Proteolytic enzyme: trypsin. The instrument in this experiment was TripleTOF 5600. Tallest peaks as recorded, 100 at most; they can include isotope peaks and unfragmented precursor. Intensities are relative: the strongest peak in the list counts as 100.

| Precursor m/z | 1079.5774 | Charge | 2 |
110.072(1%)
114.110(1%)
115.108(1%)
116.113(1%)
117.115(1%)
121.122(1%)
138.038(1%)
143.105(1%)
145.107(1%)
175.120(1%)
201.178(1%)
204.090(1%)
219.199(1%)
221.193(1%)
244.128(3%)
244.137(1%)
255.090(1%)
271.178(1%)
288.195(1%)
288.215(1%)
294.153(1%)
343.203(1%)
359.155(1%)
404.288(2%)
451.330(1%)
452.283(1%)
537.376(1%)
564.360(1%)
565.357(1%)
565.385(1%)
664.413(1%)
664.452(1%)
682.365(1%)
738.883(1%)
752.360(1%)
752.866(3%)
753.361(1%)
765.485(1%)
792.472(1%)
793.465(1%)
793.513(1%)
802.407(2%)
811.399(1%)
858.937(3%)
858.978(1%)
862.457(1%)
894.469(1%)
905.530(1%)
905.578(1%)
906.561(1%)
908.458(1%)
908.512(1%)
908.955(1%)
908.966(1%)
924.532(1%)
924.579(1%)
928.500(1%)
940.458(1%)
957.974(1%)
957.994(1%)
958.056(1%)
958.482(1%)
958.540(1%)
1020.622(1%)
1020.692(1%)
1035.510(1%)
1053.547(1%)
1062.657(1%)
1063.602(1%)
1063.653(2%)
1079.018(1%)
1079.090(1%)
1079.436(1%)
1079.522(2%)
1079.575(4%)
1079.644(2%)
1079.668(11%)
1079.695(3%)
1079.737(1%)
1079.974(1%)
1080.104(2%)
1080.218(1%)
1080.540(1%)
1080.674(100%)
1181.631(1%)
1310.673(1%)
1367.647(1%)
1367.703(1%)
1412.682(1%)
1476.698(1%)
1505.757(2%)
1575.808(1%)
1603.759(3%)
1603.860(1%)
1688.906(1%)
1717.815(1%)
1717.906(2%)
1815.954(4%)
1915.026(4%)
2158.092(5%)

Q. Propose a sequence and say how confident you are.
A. (+304.21)-VYDEELQEGHVLVVPQ, probability 99%

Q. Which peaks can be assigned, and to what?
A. 244.128 -> y2; 343.203 -> y3; 738.883 -> y13++; 404.288 -> b1; 682.365 -> b3; 811.399 -> b4; 940.458 -> b5; 1053.547 -> b6; 1367.647 -> b9; 752.866 -> b10++; 1603.759 -> b11; 802.407 -> b11++; 858.937 -> b12++; 1815.954 -> b13; 908.458 -> b13++; 1915.026 -> b14; 957.994 -> b14++; 1035.510 -> b6-H2O; 294.153 -> int. GHV; 110.072 -> imm H; 114.110 -> reporter; 115.108 -> reporter; 116.113 -> reporter; 117.115 -> reporter; 121.122 -> reporter; 753.361 -> b10++ M+1; 908.955 -> b13++ M+1; 908.966 -> b13++ M+1

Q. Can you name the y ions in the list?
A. y2, y3 and y13.